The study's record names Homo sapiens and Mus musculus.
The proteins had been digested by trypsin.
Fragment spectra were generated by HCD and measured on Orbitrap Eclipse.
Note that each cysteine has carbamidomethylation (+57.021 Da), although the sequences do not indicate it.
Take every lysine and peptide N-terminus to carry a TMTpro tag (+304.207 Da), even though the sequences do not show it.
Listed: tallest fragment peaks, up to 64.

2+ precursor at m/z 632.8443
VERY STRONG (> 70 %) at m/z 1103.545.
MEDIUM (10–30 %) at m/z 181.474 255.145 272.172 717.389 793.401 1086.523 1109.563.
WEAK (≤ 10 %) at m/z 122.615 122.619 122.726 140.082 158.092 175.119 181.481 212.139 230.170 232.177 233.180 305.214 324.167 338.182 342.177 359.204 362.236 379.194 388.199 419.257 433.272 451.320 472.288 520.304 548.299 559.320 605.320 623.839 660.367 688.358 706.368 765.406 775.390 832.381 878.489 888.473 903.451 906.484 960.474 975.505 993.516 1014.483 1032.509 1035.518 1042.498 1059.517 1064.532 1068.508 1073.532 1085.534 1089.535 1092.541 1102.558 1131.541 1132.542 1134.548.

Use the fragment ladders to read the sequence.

Precursor (2+) at m/z 632.8443: neutral mass 1263.674 Da.

With water plus a proton (19.018) as the starting point, the y ladder from the C-terminus reads:
y1 175.119: +156.101 = R
y2 272.172: +97.053 = P
y3 359.204: +87.032 = S
y4 472.288: +113.084 = L/I
y5 559.320: +87.032 = S
y6 660.367: +101.047 = T
y7 717.389: +57.022 = G
y? 903.451: +186.062 = a mass that would fit W, or A + D, or E + G
Delta (MH+ - last y): 361.23 = G with the terminal +304.21

The b ladder begins at 1.007 (a proton) and is read from the N-terminus:
b1 362.236: +361.229 = G with the terminal +304.21
b2 419.257: +57.021 = G
b3 548.299: +129.042 = E
b4 605.320: +57.021 = G
b5 706.368: +101.048 = T
b6 793.401: +87.033 = S
b7 906.484: +113.083 = L/I
b8 993.516: +87.032 = S
Delta (MH+ - H2O - last b): 253.15 = a mass that would fit P + R

Assigned peptide GGEGTSLSPR, theoretical mass 1263.674 Da. The steps do not tell L from I, so the letters chosen there are not shown by the ladders.

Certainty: 0.99
Fragment assignments: 175.119: y1 | 272.172: y2 | 359.204: y3 | 472.288: y4 | 559.320: y5 | 660.367: y6 | 717.389: y7 | 903.451: y9 | 362.236: b1 | 419.257: b2 | 548.299: b3 | 605.320: b4 | 706.368: b5 | 793.401: b6 | 906.484: b7 | 993.516: b8 | 158.092: y1-NH3 | 255.145: y2-NH3 | 342.177: y3-NH3 | 688.358: b5-H2O | 775.390: b6-H2O | 888.473: b7-H2O | 975.505: b8-H2O | 520.304: a3 | 765.406: a6 | 878.489: a7 | 623.839: precursor-H2O++ | 305.214: cleaved tag